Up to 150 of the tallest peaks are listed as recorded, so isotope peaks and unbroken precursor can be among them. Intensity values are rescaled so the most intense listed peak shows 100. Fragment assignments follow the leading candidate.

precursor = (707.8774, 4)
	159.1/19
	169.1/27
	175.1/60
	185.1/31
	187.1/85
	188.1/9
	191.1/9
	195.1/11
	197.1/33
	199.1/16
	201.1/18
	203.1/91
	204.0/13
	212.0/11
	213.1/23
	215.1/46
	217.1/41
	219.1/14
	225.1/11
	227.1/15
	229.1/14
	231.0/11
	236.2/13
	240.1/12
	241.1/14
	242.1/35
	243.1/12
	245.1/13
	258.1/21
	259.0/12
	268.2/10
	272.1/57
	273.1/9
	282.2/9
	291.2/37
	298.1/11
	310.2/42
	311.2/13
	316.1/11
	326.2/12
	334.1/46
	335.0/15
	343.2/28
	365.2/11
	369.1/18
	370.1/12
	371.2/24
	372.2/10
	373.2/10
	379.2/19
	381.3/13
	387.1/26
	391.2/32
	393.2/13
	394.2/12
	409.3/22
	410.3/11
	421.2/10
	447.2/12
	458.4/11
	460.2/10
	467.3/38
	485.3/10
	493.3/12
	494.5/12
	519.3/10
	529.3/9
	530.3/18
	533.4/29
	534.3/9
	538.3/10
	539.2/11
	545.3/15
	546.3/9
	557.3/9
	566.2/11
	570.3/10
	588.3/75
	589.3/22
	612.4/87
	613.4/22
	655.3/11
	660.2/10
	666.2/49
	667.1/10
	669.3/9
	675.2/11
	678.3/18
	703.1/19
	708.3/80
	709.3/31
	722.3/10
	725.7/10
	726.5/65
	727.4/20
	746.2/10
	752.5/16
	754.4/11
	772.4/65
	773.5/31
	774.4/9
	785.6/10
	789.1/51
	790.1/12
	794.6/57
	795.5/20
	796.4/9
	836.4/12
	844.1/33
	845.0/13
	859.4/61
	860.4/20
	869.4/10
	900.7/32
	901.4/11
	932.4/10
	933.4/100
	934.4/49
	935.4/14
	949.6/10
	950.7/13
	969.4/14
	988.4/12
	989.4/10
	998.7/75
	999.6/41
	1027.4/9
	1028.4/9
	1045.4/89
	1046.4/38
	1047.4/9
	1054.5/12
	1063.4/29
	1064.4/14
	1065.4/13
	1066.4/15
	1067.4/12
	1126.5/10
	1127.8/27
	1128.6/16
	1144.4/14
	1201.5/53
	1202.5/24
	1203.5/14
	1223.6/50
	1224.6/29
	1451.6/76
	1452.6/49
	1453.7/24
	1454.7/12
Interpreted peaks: 185.1 is y1; 282.2 is y2; 379.2 is y3; 493.3 is y4; 722.3 is y6; 836.4 is y7; 933.4 is y8; 467.3 is y8^2; 1126.5 is y10; 1223.6 is y11; 612.4 is y11^2; 1451.6 is y13; 726.5 is y13^2; 794.6 is y14^2; 844.1 is y15^2; 900.7 is y16^2; 998.7 is y18^2; 666.2 is y18^3; 1127.8 is y20^2; 203.1 is b2; 334.1 is b3; 447.2 is b4; 316.1 is b3-H2O; 175.1 is a2; 934.4 is y8+i; 1452.6 is y13+i
Best candidate: MAMLQEEPVIVK(+8)PMPGK(+8)PNTQNPPR(+10) - 0.99
Mods: a heavy SILAC label on K12, a heavy SILAC label on K17 and a heavy SILAC label on R25 | Calculated mass: 2827.4757 Da | Precursor error: +1.7 ppm | Intensity explained: 31% | From protein: Transport and Golgi organization protein 1 homolog (MIA3, Q5JRA6) | Precursor neutral mass: 2827.480 Da | Order not shown by the fragments: M1-A2, P8-V9, P13-M14, G16-K17, T20-Q21

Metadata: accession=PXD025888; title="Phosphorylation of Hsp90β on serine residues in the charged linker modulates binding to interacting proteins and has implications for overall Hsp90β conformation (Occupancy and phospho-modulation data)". Sampled organism(s): Homo sapiens. Instrument used: Orbitrap Fusion. Fragments were measured at unit resolution, so match them within 0.5 m/z.